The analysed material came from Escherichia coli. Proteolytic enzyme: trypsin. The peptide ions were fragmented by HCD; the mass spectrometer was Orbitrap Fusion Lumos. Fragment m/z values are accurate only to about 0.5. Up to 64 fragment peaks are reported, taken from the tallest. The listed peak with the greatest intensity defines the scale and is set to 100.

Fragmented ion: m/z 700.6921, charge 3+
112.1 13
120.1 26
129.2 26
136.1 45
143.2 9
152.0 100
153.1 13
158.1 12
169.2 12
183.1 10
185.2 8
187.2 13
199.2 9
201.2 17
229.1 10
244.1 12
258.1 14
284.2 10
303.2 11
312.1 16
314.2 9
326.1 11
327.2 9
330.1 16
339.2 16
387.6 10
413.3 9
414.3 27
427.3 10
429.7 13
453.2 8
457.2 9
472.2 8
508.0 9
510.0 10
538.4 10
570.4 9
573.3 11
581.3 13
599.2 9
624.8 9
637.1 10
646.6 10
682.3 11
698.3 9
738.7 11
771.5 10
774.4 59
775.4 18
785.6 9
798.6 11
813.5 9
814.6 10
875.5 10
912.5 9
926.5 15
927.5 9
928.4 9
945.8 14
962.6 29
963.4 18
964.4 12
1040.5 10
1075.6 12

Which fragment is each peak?
152.0,y2(2+)
201.2,a2
229.1,b2
303.2,y2
339.2,b3-H2O or y5(2+)
414.3,y3-H2O
538.4,y9(2+)
581.3,b5-H2O
599.2,b5
698.3,b6
774.4,y6
775.4,y6 iso1
813.5,b7
875.5,y7
912.5,b8
962.6,y8
963.4,y8 iso1
1075.6,y9

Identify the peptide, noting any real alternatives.
  EVQELVDVLLSTPNMEQR | 0.99

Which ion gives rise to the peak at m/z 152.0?
The peak at m/z 152.0 is the ion y2(2+), which here means the last 2 residues (QR), charge 2+.

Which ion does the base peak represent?
m/z: 152.0 | Ion: y2(2+) | Description: the last 2 residues (QR), charge 2+

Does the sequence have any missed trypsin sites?
Zero missed sites.

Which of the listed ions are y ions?
y2, y6, y7, y8 and y9.